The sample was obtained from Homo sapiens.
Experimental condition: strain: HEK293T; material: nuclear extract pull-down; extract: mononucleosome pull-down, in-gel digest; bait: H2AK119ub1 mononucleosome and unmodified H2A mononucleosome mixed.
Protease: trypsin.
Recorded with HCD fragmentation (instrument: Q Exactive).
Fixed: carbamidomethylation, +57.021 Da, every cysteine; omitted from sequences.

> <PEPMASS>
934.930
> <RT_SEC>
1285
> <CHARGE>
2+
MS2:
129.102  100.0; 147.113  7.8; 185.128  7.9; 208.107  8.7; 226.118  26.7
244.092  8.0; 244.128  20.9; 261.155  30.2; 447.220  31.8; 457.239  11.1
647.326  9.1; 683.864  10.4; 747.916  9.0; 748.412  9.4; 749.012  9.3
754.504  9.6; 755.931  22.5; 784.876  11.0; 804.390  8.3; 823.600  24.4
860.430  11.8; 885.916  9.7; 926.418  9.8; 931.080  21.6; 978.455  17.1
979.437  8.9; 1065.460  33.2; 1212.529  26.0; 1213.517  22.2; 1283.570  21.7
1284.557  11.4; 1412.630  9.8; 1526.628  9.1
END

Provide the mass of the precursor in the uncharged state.
Result 1867.845 Da; calc: (m/z − 1.00728) × 2.

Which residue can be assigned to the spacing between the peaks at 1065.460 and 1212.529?
The step is 147.069; phenylalanine (F) has residue mass 147.068 and matches it.

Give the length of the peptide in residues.
17 residues in total.

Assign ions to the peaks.
147.113 y1
261.155 y2
447.220 y4
647.326 y6
1065.460 y10
1212.529 y11
1283.570 y12
1412.630 y13
457.239 b4
804.390 b7
978.455 b9
129.102 y1-18
244.128 y2-17
926.418 prec-17^2
244.092 internal NE

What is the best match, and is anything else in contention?
1. VDKNEAFSSEDSLGENK	0.99